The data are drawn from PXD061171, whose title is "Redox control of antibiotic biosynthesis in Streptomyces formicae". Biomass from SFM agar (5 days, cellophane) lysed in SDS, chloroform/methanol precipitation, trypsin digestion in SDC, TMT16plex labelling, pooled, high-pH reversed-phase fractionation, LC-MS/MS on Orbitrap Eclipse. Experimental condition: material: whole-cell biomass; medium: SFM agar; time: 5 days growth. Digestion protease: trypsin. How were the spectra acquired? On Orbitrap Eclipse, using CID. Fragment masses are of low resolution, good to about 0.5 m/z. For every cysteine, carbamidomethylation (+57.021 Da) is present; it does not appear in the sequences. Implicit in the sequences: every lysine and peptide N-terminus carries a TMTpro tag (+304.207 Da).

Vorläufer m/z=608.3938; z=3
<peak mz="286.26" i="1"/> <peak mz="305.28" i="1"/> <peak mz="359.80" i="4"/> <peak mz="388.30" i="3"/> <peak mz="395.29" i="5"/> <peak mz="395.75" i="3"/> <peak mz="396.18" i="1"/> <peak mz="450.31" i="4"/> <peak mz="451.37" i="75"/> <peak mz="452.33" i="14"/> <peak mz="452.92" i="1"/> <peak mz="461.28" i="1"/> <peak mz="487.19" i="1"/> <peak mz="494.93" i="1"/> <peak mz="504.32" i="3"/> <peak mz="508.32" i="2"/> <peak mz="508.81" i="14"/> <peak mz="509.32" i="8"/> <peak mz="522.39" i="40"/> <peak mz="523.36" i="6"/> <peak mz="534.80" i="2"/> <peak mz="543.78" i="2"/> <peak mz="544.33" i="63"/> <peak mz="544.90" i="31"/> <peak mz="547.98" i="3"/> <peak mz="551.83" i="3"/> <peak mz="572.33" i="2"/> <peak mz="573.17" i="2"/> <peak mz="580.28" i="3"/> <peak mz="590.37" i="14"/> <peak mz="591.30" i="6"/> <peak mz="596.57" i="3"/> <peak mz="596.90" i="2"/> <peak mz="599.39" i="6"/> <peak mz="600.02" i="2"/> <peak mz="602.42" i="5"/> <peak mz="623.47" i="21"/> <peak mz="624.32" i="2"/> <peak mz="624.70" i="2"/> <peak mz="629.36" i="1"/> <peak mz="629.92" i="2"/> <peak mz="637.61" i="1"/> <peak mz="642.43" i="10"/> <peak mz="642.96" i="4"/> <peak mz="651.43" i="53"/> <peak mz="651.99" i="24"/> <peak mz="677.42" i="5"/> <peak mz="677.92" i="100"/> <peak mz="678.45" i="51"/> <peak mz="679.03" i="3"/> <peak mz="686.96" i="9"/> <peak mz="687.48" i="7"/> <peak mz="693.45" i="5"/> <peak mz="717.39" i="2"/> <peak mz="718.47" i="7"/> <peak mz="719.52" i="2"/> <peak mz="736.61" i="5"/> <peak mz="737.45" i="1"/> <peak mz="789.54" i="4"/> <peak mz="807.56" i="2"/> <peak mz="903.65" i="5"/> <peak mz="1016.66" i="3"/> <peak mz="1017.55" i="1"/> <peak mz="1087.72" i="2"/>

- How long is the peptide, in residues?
  Residues: 12.

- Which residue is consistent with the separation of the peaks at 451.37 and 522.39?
  The peaks are 71.02 apart, matching alanine (A) with residue mass 71.04.

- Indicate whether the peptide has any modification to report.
  Modifications to report: none.

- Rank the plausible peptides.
    FAGLPIIALTAK	near certain, 99%

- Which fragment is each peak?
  [(451.37, "y1"), (522.39, "y2"), (623.47, "y3"), (736.61, "y4"), (580.28, "b3"), (693.45, "b4"), (903.65, "b6"), (1016.66, "b7"), (1087.72, "b8"), (544.33, "b8 2+"), (718.47, "y4-H2O"), (789.54, "y5-H2O"), (677.92, "b11-H2O 2+"), (651.43, "b10 2+ or y10 2+"), (624.32, "y3 isotope"), (719.52, "y4-H2O isotope"), (737.45, "y4 isotope"), (1017.55, "b7 isotope")]

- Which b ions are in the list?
  b3, b4, b6, b7 and b8.

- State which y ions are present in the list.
  y1, y2, y3 and y4.

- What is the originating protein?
  histidine kinase (J4032_08905, A0ABY3WGE5), residues 1789 to 1800; it is shared, with other genes numbering 2.

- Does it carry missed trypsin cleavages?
  No site was missed.